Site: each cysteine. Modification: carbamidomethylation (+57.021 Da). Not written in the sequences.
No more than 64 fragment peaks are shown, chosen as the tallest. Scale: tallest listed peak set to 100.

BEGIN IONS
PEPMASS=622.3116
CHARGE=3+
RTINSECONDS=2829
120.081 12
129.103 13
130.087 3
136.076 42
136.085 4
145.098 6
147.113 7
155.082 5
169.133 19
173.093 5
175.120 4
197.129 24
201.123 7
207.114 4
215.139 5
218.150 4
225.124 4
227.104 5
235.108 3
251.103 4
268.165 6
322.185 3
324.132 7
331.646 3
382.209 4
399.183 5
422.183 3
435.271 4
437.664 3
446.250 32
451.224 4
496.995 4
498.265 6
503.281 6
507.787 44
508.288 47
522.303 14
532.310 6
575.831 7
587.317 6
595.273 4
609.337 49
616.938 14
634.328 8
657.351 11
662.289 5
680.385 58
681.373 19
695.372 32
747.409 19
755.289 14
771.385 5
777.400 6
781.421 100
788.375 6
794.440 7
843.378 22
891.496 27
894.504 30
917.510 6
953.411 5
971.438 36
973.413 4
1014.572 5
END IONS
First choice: [+42.0106]-SGHIQDYQITASSIFR
Estimated probability: 99%
Elemental formula: C82H125N23O27
Theoretical neutral mass: 1863.9115 Da
Explained intensity: 52%
Source protein: EGF-like repeat and discoidin I-like domain-containing protein 3 (EDIL3, O43854)
Measured neutral mass: 1863.913 Da
Residues the ladder does not order: S1-H3, I4-Y7
Fragment annotation: Imm-F = 120.081, Imm-Y = 136.076, int TA-CO = 145.098, int TA-H2O = 155.082, int TA = 173.093, y1+ = 175.120, int IT-H2O = 197.129, int SI = 201.123, int IT = 215.139, y2+ = 322.185, b3+ = 324.132, b6-H2O++ = 331.646, y7-H2O++ = 382.209, b7++ = 422.183, y3+ = 435.271, y9-NH3++ = 503.281, y4+ = 522.303, y5+ = 609.337, b6-H2O+ = 662.289, y6+ = 680.385, y7+ = 781.421, b7+ = 843.378, y8+ = 894.504, b8-H2O+ = 953.411, b8+ = 971.438

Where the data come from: The sample was prepared from Homo sapiens. The digestion used trypsin. How were the ions fragmented? By HCD.